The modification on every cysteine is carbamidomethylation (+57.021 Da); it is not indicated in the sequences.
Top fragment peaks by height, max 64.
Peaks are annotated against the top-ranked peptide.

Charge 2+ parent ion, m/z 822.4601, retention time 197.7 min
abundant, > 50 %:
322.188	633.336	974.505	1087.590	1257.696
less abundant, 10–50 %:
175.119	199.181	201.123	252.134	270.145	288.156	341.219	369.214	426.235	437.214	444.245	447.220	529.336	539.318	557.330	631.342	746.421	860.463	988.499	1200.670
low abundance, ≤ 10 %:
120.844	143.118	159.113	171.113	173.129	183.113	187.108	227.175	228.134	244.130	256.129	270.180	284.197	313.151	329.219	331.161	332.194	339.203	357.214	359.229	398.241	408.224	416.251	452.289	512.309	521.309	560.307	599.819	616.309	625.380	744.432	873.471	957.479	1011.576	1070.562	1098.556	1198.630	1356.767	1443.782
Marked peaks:
175.12 y1
322.19 y2
437.21 y3
633.34 y5
746.42 y6
860.46 y7
974.51 y8
1087.59 y9
1200.67 y10
1257.70 y11
1356.77 y12
201.12 b2
288.16 b3
444.25 b5
557.33 b6
1011.58 b10
616.31 y5-NH3
957.48 y8-NH3
1070.56 y9-NH3
183.11 b2-H2O
270.15 b3-H2O
369.21 b4-H2O
426.24 b5-H2O
539.32 b6-H2O
173.13 a2
416.25 a5
529.34 a6
143.12 int. GI-CO
159.11 int. SV-CO
171.11 int. GI
187.11 int. SV
199.18 int. II-CO
227.18 int. II
228.13 int. IN
244.13 int. SVG
270.18 int. VGI
284.20 int. GII
331.16 int. SSVG
341.22 int. IIN
357.21 int. SVGI
398.24 int. GIIN
Assignment: LSSVGIINNLPVDFR
Confidence in the match: 99%
Runners-up: none
Elemental formula: C74H122N20O22
Calculated mass: 1642.9043 Da
Mass error: +0.8 ppm
Share of listed intensity explained: 82%
Bond coverage: 12 of 14
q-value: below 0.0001
Measured neutral mass: 1642.906 Da
Order not shown by the fragments: L1-S2, P11-V12

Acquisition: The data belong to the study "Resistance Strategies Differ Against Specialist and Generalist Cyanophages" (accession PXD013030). The sample: organism: Synechococcus; treatment: cyanophage infection. Protease for the digest: trypsin. Acquisition: HCD on Q Exactive.